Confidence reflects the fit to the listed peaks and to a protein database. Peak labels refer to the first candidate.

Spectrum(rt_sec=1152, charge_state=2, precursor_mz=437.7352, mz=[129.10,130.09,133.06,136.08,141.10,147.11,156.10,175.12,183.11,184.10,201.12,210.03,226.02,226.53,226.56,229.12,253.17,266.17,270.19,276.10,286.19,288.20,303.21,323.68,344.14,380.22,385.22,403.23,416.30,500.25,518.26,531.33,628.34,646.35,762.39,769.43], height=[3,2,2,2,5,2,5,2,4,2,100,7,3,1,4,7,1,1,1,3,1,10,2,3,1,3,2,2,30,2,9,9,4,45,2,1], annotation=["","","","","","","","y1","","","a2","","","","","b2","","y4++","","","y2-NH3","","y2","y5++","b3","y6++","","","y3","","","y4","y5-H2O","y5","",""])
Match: DIDDIKR 75%
Measured neutral mass: 873.456 Da

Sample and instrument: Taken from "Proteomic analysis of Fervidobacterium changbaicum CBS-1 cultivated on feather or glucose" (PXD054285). Sample species: Fervidobacterium changbaicum. Bead-beating protein extraction, short SDS-PAGE migration, single band excision, cysteine alkylation, trypsin digestion; Exploris 480 data-dependent acquisition, label-free spectral counting. Experimental condition: strain: CBS-1; genome: CP026721. Enzyme used for proteolysis: trypsin. Instrument = Orbitrap Exploris 480.